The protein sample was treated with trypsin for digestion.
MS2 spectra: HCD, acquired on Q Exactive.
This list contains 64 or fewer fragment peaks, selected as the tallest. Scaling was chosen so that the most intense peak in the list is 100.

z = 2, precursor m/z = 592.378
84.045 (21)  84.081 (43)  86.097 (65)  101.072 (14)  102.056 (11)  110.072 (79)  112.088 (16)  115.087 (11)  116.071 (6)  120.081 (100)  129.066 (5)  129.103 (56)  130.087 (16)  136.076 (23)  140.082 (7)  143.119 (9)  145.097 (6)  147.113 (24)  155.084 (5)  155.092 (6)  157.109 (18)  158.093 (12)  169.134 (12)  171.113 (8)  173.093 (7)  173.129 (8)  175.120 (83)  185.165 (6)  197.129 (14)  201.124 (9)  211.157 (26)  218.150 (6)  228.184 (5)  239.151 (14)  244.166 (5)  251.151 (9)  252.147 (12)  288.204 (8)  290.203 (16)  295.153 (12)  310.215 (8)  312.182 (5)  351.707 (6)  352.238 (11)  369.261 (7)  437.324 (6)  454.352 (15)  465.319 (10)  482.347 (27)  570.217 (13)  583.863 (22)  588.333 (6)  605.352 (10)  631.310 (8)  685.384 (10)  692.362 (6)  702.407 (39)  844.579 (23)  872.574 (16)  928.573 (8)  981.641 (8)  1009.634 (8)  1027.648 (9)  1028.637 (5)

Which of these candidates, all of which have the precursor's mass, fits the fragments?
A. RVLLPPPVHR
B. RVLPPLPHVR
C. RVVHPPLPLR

A = RVLLPPPVHR. Matched ions (b and y): 12 for A, 5 for B and 5 for C.

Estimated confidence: 0.99
Fragment ions: 86.097 [imm L/I]; 110.072 [imm H]; 112.088 [imm R-NH3]; 157.109 [y1-H2O]; 158.093 [y1-NH3]; 169.134 [int PV-CO]; 175.120 [y1]; 197.129 [int PV]; 228.184 [a2]; 239.151 [b2-NH3]; 290.203 [b5(2+)]; 295.153 [y2-NH3]; 312.182 [y2]; 351.707 [y6(2+)]; 352.238 [b3-NH3]; 369.261 [b3]; 454.352 [a4]; 465.319 [b4-NH3]; 482.347 [b4]; 583.863 [precursor-NH3(2+)]; 588.333 [y5-NH3]; 605.352 [y5]; 685.384 [y6-NH3]; 702.407 [y6]; 844.579 [a8]; 872.574 [b8]; 928.573 [y8]; 981.641 [a9]; 1009.634 [b9]; 1027.648 [y9]